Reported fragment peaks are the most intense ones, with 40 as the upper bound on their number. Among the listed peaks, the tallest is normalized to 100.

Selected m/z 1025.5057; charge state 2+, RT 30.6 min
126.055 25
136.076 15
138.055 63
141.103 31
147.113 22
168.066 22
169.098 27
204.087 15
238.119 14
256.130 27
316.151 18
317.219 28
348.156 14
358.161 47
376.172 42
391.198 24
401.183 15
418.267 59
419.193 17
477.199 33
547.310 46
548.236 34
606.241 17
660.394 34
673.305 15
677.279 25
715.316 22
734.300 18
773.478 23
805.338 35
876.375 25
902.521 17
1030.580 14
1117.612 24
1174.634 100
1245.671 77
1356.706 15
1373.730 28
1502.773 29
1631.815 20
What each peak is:
Y immonium	136.076
a2	141.103
y1	147.113
b2	169.098
b3-H2O	238.119
b3	256.130
y3	317.219
int. PSY	348.156
a4	391.198
b4-H2O	401.183
y4	418.267
b4	419.193
int. PSYE	477.199
y5	547.310
b5	548.236
int. PSYEE	606.241
y6	660.394
b6	677.279
int. PSYEEQ	734.300
y7	773.478
b7	805.338
b8	876.375
y8	902.521
y9	1030.580
y10	1117.612
y11	1174.634
y12	1245.671
y13-NH3	1356.706
y13	1373.730
y14	1502.773
y15	1631.815
Proposed peptide: APSYEEQAGSQELLETGIK
Confidence: 99%
Modifications: none
Calculated mass: 2048.9902 Da
Share of listed intensity explained: 77%
Cleavages seen: 16 of 18
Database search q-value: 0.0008
Measured neutral mass: 2048.997 Da
Stretches of unproven order: A1-P2, G17-I18

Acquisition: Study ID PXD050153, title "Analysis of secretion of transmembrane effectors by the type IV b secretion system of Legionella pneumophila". Biological source: Legionella pneumophila. The digesting enzyme was trypsin. Fragment spectra were generated by HCD and measured on Q Exactive.